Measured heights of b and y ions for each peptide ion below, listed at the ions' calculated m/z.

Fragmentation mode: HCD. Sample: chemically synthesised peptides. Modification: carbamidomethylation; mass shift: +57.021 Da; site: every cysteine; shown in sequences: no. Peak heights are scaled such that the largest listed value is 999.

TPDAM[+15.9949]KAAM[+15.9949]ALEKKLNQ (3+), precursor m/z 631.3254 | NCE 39
(147.076, 999) (y1)
(199.108, 450) (b2)
(261.119, 450) (y2)
(314.135, 310) (b3)
(374.203, 100) (y3)
(385.172, 180) (b4)
(436.764, 70) (y7++)
(472.282, 60) (y8++)
(502.298, 420) (y4)
(532.207, 60) (b5)
(545.800, 40) (y9++)
(581.318, 40) (y10++)
(616.837, 100) (y11++)
(630.393, 410) (y5)
(660.302, 50) (b6)
(680.884, 100) (y12++)
(759.436, 390) (y6)
(789.921, 70) (y14++)
(802.376, 60) (b8)
(847.434, 50) (y15++)
(872.520, 200) (y7)
(943.557, 190) (y8)
(1090.593, 50) (y9)
(1161.630, 70) (y10)
(1232.667, 50) (y11)

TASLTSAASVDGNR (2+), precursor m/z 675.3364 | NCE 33
(173.092, 410) (b2)
(175.119, 90) (y1)
(260.124, 460) (b3)
(289.162, 20) (y2)
(346.183, 819) (y3)
(373.208, 70) (b4)
(461.210, 579) (y4)
(474.256, 60) (b5)
(489.236, 40) (y10++)
(560.279, 210) (y5)
(561.288, 50) (b6)
(624.813, 40) (y13++)
(632.325, 40) (b7)
(647.311, 549) (y6)
(703.362, 20) (b8)
(718.348, 739) (y7)
(789.385, 500) (y8)
(790.394, 130) (b9)
(876.417, 889) (y9)
(977.465, 999) (y10)
(1090.549, 140) (y11)
(1177.581, 220) (y12)

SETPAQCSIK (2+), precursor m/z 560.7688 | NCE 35
(147.113, 100) (y1)
(217.082, 839) (b2)
(260.197, 20) (y2)
(318.130, 130) (b3)
(347.229, 40) (y3)
(402.208, 699) (y7++)
(452.731, 150) (y8++)
(507.260, 150) (y4)
(635.318, 170) (y5)
(706.355, 350) (y6)
(803.408, 999) (y7)
(904.456, 240) (y8)

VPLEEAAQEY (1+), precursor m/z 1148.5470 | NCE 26
(182.081, 20) (y1)
(197.128, 60) (b2)
(310.213, 40) (b3)
(311.124, 10) (y2)
(439.182, 70) (y3)
(439.255, 170) (b4)
(510.219, 30) (y4)
(568.298, 500) (b5)
(581.257, 30) (y5)
(639.335, 739) (b6)
(710.372, 759) (b7)
(838.430, 879) (b8)
(839.342, 50) (y7)
(967.473, 999) (b9)
(1049.479, 150) (y9)

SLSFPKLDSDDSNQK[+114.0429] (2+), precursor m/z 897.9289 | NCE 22
(201.123, 80) (b2)
(261.156, 999) (y1)
(288.155, 150) (b3)
(389.214, 320) (y2)
(435.224, 80) (b4)
(503.257, 160) (y3)
(590.289, 200) (y4)
(680.821, 589) (y11++)
(705.316, 210) (y5)
(754.355, 340) (y12++)
(767.855, 160) (b14++)
(773.456, 130) (b7)
(797.871, 569) (y13++)
(854.413, 160) (y14++)
(888.483, 450) (b8)
(907.375, 190) (y7)
(1022.402, 170) (y8)
(1090.542, 240) (b10)
(1205.568, 320) (b11)
(1292.600, 160) (b12)
(1360.634, 490) (y11)
(1406.643, 320) (b13)
(1534.702, 559) (b14)

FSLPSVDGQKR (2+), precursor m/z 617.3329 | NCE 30
(175.119, 50) (y1)
(235.108, 160) (b2)
(351.698, 20) (y6++)
(395.214, 50) (y7++)
(443.741, 999) (y8++)
(488.294, 90) (y4)
(500.283, 220) (y9++)
(543.799, 40) (y10++)
(603.321, 130) (y5)
(702.389, 80) (y6)
(789.421, 180) (y7)
(886.474, 999) (y8)
(999.558, 40) (y9)
(1086.590, 20) (y10)

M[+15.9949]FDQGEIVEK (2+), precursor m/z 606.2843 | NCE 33
(147.113, 989) (y1)
(276.155, 639) (y2)
(295.111, 519) (b2)
(375.224, 639) (y3)
(410.138, 390) (b3)
(488.308, 400) (y4)
(538.197, 100) (b4)
(674.372, 759) (y6)
(724.261, 170) (b6)
(802.430, 420) (y7)
(917.457, 999) (y8)
(1064.526, 370) (y9)

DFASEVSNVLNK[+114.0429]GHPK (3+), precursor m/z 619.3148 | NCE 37
(147.113, 130) (y1)
(191.116, 70) (y3++)
(244.166, 649) (y2)
(263.103, 979) (b2)
(334.140, 170) (b3)
(381.224, 110) (y3)
(438.246, 220) (y4)
(503.793, 50) (y8++)
(560.815, 40) (y9++)
(604.331, 200) (y10++)
(653.865, 80) (y11++)
(680.384, 250) (y5)
(761.902, 80) (y13++)
(794.427, 529) (y6)
(907.511, 999) (y7)
(1006.579, 220) (y8)
(1120.622, 210) (y9)
(1207.654, 549) (y10)
(1306.723, 90) (y11)

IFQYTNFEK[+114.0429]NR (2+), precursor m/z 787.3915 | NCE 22
(175.119, 50) (y1)
(261.160, 300) (b2)
(289.162, 150) (y2)
(389.218, 649) (b3)
(531.300, 260) (y3)
(552.282, 150) (b4)
(593.286, 60) (y8++)
(653.329, 110) (b5)
(657.315, 899) (y9++)
(660.342, 350) (y4)
(730.849, 599) (y10++)
(767.372, 60) (b6)
(807.411, 320) (y5)
(914.441, 80) (b7)
(921.454, 619) (y6)
(1022.501, 829) (y7)
(1043.483, 80) (b8)
(1185.565, 999) (y8)
(1285.621, 70) (b9)
(1313.623, 410) (y9)

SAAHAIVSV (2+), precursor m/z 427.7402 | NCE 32
(118.086, 400) (y1)
(159.076, 110) (b2)
(205.118, 619) (y2)
(313.187, 30) (y6++)
(367.172, 270) (b4)
(438.210, 999) (b5)
(551.294, 629) (b6)
(650.362, 170) (b7)
(737.394, 40) (b8)

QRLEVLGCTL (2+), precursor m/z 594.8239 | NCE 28
(132.102, 140) (y1)
(233.150, 779) (y2)
(285.167, 80) (b2)
(313.685, 30) (b5++)
(370.227, 110) (b6++)
(393.180, 120) (y3)
(398.251, 30) (b3)
(398.737, 130) (b7++)
(450.202, 60) (y4)
(478.753, 90) (b8++)
(527.294, 270) (b4)
(529.277, 30) (b9++)
(563.286, 90) (y5)
(626.362, 659) (b5)
(662.354, 30) (y6)
(739.446, 999) (b6)
(796.468, 869) (b7)
(956.498, 859) (b8)
(1057.546, 220) (b9)

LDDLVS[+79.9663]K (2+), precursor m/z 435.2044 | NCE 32
(147.113, 989) (y1)
(229.118, 999) (b2)
(314.111, 180) (y2)
(344.145, 829) (b3)
(756.318, 220) (y6)

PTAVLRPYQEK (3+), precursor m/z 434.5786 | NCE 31
(147.113, 400) (y1)
(199.108, 180) (b2)
(270.145, 70) (b3)
(276.155, 130) (y2)
(319.703, 40) (b6++)
(404.214, 50) (y3)
(467.261, 100) (y7++)
(516.795, 310) (y8++)
(552.314, 839) (y9++)
(567.277, 20) (y4)
(602.838, 999) (y10++)
(664.330, 210) (y5)
(820.431, 80) (y6)
(933.515, 200) (y7)
(1032.584, 140) (y8)
(1103.621, 30) (y9)

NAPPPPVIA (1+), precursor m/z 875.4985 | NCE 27
(283.140, 30) (b3)
(380.193, 20) (b4)
(477.246, 10) (b5)
(496.313, 160) (y5)
(593.366, 190) (y6)
(690.419, 999) (y7)
(786.451, 20) (b8)